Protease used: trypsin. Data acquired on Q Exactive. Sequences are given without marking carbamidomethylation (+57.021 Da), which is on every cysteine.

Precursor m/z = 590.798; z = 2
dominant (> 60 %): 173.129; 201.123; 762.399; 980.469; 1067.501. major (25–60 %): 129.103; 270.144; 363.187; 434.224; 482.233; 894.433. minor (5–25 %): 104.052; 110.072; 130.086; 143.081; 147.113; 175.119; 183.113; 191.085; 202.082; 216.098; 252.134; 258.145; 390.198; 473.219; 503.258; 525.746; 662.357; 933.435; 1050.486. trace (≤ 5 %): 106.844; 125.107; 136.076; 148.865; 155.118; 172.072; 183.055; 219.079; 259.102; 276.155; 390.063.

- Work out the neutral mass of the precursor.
  Neutral mass = 2 × (m/z − 1.00728) = 1179.581 Da.

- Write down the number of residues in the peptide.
  The peptide is 11 residues long.

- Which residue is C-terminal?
  Lysine, symbol K.

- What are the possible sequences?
  #1 ISSMTNLASEK, probability 99%

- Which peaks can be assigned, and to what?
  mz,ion
1067.501,y10
980.469,y9
762.399,y7
173.129,a2
201.123,b2
434.224,y4
363.187,y3
270.144,b3-H2O
129.103,y1-H2O
183.113,b2-H2O
147.113,y1
525.746,y10-NH3++
216.098,int TN
191.085,int SM-CO
130.086,y1-NH3
258.145,y2-H2O
104.052,imm(M)
276.155,y2
219.079,int SM

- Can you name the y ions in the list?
  y1, y2, y3, y4, y7, y9 and y10.